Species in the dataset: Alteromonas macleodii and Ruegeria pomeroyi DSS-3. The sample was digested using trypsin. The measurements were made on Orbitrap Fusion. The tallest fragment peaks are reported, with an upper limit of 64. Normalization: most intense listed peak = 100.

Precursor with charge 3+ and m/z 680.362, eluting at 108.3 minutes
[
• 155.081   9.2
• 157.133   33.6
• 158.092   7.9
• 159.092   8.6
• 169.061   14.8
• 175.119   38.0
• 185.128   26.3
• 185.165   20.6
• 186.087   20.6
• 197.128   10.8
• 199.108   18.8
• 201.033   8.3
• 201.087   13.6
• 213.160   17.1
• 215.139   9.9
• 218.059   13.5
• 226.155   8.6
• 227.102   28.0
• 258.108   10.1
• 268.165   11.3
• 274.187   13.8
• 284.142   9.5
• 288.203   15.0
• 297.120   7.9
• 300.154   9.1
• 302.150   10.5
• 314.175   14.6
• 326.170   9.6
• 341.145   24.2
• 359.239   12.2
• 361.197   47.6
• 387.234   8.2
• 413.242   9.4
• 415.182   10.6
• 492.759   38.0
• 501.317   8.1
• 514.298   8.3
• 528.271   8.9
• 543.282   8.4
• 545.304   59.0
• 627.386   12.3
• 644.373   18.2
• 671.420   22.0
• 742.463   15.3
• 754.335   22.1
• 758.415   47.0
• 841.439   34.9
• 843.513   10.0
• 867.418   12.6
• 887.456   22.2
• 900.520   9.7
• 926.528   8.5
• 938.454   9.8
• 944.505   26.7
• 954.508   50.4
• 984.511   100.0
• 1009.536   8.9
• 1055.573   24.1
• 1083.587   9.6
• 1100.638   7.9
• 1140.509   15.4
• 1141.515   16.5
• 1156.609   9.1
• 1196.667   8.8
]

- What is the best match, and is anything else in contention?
  - KPWMLAGGLTPENVGEAIR | almost certain

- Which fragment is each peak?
  int. LA-CO (157.13), y1-NH3 (158.09), immonium W (159.09), y1 (175.12), int. LA (185.13), int. AGG (186.09), int. LT-H2O (197.13), int. TP (199.11), int. EA (201.09), int. LT (215.14), b2 (226.16), int. PE (227.10), int. GEA (258.11), int. PW (284.14), y2 (288.20), y6-NH3++ (314.18), int. PEN (341.15), y3 (359.24), int. PWM (415.18), y9++ (492.76), y5 (545.30), y6 (644.37), y7 (758.42), b8 (841.44), y8 (887.46), y9 (984.51), b10 (1055.57)

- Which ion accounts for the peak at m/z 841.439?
  m/z 841.439 = b8; the first 8 residues (KPWMLAGG), charge 1+.

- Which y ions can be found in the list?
  y1, y2, y3, y5, y6, y7, y8 and y9.